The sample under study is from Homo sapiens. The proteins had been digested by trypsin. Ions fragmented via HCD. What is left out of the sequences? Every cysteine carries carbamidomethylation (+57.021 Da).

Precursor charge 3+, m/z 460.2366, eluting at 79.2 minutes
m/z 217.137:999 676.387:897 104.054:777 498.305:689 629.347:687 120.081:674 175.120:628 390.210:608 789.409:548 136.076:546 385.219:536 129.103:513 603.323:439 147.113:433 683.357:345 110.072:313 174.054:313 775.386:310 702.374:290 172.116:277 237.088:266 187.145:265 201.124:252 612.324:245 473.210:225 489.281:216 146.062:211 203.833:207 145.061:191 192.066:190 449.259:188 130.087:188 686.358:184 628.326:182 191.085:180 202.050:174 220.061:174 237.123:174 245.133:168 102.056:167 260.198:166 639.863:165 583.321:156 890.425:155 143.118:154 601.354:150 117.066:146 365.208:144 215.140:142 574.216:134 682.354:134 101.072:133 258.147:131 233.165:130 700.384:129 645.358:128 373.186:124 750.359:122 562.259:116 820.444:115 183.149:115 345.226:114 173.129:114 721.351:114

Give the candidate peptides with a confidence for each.
RLDLMM(ox)NVNTR
Match probability: 99%

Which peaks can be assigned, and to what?
175.12: y1, 390.21: y3, 489.28: y4, 603.32: y5, 750.36: y6, 385.22: b3, 498.31: b4, 629.35: b5, 890.43: b7, 373.19: y3-NH3, 686.36: y6-CH4SO, 612.32: b5-NH3, 601.35: a5, 104.05: imm M

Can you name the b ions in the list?
b3, b4, b5 and b7.